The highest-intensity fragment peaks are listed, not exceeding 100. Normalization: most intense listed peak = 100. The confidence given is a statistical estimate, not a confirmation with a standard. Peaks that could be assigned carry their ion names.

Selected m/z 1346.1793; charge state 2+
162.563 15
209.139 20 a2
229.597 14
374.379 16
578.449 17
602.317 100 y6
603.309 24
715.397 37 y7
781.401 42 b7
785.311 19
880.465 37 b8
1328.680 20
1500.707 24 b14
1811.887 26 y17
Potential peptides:
#1 HVASC[+57.0215]LLVSDTSTELSYILPSEAAK - uncertain
Observed mass: 2690.344 Da

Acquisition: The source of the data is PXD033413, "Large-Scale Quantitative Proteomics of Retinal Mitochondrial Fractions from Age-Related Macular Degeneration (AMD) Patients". Source species: Homo sapiens. Digestion enzyme: trypsin. Spectra were acquired on Orbitrap Fusion Lumos.